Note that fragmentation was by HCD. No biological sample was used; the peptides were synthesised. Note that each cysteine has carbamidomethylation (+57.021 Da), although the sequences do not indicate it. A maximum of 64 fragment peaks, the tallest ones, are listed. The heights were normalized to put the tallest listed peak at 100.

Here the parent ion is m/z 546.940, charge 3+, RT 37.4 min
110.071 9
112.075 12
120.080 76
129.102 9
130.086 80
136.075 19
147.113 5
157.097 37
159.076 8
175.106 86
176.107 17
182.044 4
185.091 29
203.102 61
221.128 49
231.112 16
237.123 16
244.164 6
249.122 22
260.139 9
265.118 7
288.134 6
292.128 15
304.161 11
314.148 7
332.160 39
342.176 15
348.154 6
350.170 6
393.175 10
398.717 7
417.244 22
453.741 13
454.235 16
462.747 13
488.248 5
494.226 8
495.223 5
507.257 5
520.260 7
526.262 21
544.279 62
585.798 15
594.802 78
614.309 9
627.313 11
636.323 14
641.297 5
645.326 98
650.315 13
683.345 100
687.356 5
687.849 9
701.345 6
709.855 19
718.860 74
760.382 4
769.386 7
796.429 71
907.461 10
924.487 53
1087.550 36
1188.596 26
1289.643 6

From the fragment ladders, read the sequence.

Precursor neutral mass is 1637.798 Da (m/z 546.940, charge state 3+).

We read the y series from the C-terminus, starting from water plus a proton (19.018):
y2 304.161: +285.143 = maybe E + R, or V + W; order not shown
y3 417.244: +113.083 = L/I
y5 683.345: +266.101 = maybe E + H; order not shown
y6 796.429: +113.084 = L/I
y7 924.487: +128.058 = Q
y8 1087.550: +163.063 = Y
y9 1188.596: +101.046 = T
y10 1289.643: +101.047 = T
Last y ion to MH+: 349.16 = maybe W + Y; order not shown

From a start of one proton (1.007), the b ions read from the N-terminal end:
b2 203.102: +202.095 = maybe A + M, or T + T; order not shown
b3 350.170: +147.068 = F

Reading, N- to C-terminus: [202.095 Da]FTTYQL[266.101 Da]L[285.143 Da] (unresolved stretches are given as masses). Each L may be isoleucine.

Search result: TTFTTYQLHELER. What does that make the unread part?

- TT: calculated 202.095, observed 202.095
- HE: calculated 266.102, observed 266.101
- ER: calculated 285.144, observed 285.143
Peptide mass: 1637.805 Da (calculated).

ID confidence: secure
Explained peaks: 110.071 = imm. H | 120.080 = imm. F | 136.075 = imm. Y | 175.106 = a2 | 185.091 = b2-H2O | 203.102 = b2 | 221.128 = internal TF-CO | 231.112 = internal TF-H2O | 237.123 = internal TY-CO | 249.122 = internal TF | 265.118 = internal TY | 292.128 = internal YQ | 304.161 = y2 | 332.160 = b3-H2O | 342.176 = y5++ | 350.170 = b3 | 393.175 = internal TYQ | 398.717 = y6++ | 417.244 = y3 | 453.741 = y7-H2O++ | 454.235 = y7-NH3++ | 462.747 = y7++ | 494.226 = internal TTYQ | 544.279 = y8++ | 585.798 = y9-H2O++ | 594.802 = y9++ | 636.323 = y10-H2O++ | 645.326 = y10++ | 683.345 = y5 | 709.855 = y11-H2O++ | 718.860 = y11++ | 760.382 = y12-H2O++ | 769.386 = y12++ | 796.429 = y6 | 907.461 = y7-NH3 | 924.487 = y7 | 1087.550 = y8 | 1188.596 = y9 | 1289.643 = y10